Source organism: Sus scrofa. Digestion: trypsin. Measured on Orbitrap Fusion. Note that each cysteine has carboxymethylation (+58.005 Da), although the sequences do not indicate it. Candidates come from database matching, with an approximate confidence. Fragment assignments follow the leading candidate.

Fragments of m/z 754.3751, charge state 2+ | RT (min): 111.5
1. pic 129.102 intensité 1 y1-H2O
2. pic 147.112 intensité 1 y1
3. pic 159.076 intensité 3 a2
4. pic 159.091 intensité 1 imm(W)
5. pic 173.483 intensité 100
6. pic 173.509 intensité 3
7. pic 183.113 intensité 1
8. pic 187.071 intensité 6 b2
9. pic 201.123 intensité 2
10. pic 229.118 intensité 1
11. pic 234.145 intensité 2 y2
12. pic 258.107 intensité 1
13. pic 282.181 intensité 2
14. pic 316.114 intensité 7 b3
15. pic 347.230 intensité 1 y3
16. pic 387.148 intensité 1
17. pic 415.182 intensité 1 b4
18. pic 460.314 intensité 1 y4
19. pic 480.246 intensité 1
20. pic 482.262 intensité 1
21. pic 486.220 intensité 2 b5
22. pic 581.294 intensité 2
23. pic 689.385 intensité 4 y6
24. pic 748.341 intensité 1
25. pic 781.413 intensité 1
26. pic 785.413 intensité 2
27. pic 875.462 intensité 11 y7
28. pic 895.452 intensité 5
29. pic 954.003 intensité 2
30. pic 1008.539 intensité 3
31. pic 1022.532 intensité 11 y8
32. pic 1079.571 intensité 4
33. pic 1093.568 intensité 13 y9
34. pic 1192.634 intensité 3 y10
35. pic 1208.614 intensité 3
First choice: GEEVAFWNDLLSK - 0.99
Molecular formula: C69H102N16O22
Theoretical neutral mass: 1506.7355 Da
Error: +0.1 ppm
Bond coverage: 10 of 12
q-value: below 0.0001
Measured neutral mass: 1506.736 Da